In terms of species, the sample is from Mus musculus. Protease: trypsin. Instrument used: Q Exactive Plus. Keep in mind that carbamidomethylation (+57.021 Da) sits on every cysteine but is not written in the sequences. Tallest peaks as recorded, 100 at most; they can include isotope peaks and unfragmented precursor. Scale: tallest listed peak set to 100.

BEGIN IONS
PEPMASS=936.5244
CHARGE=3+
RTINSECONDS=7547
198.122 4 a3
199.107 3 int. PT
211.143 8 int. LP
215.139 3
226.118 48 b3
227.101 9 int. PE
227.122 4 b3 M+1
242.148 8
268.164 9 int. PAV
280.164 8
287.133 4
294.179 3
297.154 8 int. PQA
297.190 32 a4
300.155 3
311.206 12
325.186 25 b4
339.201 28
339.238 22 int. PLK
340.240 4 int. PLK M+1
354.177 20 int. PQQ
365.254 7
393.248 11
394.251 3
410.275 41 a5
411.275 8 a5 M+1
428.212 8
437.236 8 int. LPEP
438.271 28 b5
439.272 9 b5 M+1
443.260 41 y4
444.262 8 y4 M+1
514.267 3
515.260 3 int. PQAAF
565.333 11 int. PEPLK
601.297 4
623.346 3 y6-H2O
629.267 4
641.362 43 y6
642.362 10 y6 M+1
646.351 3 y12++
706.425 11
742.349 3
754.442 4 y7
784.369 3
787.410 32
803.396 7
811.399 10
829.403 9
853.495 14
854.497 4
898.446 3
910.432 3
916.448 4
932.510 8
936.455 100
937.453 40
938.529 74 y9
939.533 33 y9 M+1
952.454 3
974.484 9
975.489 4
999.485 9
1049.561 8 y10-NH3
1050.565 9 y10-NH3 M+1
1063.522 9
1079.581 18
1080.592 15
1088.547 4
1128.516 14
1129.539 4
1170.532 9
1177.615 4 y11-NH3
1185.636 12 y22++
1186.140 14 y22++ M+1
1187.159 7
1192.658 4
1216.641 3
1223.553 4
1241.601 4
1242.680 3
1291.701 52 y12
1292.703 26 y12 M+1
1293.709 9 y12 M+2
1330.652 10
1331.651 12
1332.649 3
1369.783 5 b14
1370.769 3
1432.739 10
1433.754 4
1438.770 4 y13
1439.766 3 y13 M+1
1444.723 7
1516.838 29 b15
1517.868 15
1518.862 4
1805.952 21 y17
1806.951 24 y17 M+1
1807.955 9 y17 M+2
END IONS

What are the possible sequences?
GPAVLPEPLKPQAAFPQQPSLPTPAQK [99%]

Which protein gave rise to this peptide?
Synaptojanin-1 (Synj1, Q8CHC4), residues 1230 to 1256.

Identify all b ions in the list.
b3, b4, b5, b14 and b15.

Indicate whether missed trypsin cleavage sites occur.
No.

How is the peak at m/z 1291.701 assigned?
You are looking at y12 at m/z 1291.701, which corresponds to the last 12 residues (PQQPSLPTPAQK), charge 1+.